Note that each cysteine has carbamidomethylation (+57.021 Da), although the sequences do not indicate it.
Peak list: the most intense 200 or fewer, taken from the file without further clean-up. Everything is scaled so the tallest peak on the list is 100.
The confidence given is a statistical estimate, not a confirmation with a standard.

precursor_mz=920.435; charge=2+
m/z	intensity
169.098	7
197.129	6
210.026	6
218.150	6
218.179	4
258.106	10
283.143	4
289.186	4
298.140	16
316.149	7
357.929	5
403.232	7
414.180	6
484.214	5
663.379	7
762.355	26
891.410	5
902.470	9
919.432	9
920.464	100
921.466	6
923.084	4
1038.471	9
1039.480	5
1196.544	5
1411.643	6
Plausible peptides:
1. VSEITNSAFEPANMMAK - 90%
Formula: C78H126N20O27S2
Monoisotopic mass: 1838.8543 Da
Intensity explained: 36%
Backbone bonds with an ion: 7 of 16
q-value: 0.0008
Specificity: one end was not made by the enzyme
What each peak is:
- 169.098: b2-18
- 218.150: y2
- 283.143: PAN internal
- 298.140: b3-18
- 316.149: b3
- 414.180: PANM internal
- 762.355: y7
- 891.410: y8
- 1038.471: y9
- 1039.480: y9 isotope
- 1196.544: y11
- 1411.643: y13

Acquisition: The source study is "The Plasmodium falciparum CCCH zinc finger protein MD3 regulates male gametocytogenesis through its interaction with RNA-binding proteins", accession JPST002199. Digestion: trypsin. Which fragmentation method? HCD.